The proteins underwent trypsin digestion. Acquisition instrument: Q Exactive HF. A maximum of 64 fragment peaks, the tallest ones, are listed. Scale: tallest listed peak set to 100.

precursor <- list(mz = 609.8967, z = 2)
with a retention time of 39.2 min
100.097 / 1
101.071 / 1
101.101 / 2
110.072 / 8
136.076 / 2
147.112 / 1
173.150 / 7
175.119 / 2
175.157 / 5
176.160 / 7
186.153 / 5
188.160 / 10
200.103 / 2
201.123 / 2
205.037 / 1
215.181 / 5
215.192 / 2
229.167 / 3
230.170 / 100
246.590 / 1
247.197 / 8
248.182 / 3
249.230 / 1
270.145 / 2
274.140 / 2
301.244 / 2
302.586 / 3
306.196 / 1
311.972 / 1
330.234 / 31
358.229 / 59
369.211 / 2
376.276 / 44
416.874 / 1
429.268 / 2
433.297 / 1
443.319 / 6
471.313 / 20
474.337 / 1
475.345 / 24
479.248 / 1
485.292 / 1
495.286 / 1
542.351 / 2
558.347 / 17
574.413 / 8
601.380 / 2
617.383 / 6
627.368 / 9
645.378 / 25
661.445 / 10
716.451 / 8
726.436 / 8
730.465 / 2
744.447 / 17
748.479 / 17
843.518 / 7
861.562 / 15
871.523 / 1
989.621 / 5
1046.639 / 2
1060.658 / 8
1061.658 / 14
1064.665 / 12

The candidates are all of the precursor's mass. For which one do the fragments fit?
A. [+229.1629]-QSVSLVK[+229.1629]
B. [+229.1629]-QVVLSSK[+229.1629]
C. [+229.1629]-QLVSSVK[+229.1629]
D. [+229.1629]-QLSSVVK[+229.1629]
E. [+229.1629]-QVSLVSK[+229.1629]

[+229.1629]-QLSSVVK[+229.1629], labeled D.

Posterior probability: 99%
Peak assignments: 101.071 = Imm-Q; 201.123 = internal-LS; 230.170 = whole tag; 274.140 = internal-SSV; 330.234 = a1+; 358.229 = b1+; 376.276 = y1+; 443.319 = a2+; 471.313 = b2+; 475.345 = y2+; 558.347 = b3+; 574.413 = y3+; 601.380 = p-NH3++; 617.383 = a4+; 627.368 = b4-H2O+; 645.378 = b4+; 661.445 = y4+; 716.451 = a5+; 726.436 = b5-H2O+; 730.465 = y5-H2O+; 744.447 = b5+; 748.479 = y5+; 843.518 = b6+; 861.562 = y6+